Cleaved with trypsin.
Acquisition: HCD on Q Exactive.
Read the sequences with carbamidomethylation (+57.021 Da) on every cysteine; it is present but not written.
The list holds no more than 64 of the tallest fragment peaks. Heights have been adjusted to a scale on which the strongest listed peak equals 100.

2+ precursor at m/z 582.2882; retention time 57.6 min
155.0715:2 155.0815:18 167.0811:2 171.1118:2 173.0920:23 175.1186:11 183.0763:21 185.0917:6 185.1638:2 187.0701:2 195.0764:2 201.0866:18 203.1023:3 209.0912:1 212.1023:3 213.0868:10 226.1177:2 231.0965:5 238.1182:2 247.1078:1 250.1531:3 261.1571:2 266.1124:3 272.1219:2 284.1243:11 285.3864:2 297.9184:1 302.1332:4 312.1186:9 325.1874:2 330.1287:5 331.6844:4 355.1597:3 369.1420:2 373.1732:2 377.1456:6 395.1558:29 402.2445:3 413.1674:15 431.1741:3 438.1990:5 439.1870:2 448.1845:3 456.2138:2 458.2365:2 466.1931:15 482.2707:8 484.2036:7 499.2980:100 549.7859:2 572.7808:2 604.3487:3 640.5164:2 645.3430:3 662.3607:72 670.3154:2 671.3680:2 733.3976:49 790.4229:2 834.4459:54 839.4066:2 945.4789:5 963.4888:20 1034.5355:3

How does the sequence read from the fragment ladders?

A precursor at m/z 582.2882 with charge 2+ means a neutral mass of 1162.562 Da.

Here is the y series, read from the C-terminus and starting from water plus a proton (19.018):
y1 175.1186: +156.1008 = R
y3 402.2445: +227.1259 = a gap that may be A + R, or L/I + N, or Q + V (this step gives no order)
y4 499.2980: +97.0535 = P
y5 662.3607: +163.0627 = Y
y6 733.3976: +71.0369 = A
y7 834.4459: +101.0483 = T
y8 963.4888: +129.0429 = E
How far from the last y ion to MH+? 200.08 = a gap that may be A + E (this step gives no order)

The b ions, taken from the N-terminus, build up from a proton (1.007):
b2 201.0866: +200.0793 = a gap that may be A + E (this step gives no order)
b3 330.1287: +129.0421 = E
b4 431.1741: +101.0454 = T

So far the sequence reads [gap 200.0793]ETAYP[gap 227.1259]R, with masses in place of the unread parts.

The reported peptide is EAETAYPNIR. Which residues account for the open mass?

- EA: calculated 200.080, observed 200.0793
- NI: calculated 227.127, observed 227.1259
Calculated mass 1162.562 Da; observed 1162.562 Da.

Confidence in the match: confident
Fragment annotation: 175.1186: y1, 402.2445: y3, 499.2980: y4, 662.3607: y5, 331.6844: y5^2, 733.3976: y6, 834.4459: y7, 963.4888: y8, 201.0866: b2, 330.1287: b3, 431.1741: b4, 482.2707: y4-17, 945.4789: y8-18, 183.0763: b2-18, 312.1186: b3-18, 413.1674: b4-18, 484.2036: b5-18, 173.0920: a2, 302.1332: a3, 203.1023: int ET-28, 212.1023: int PN, 213.0868: int ET-18, 231.0965: int ET, 325.1874: int PNI, 373.1732: int AETA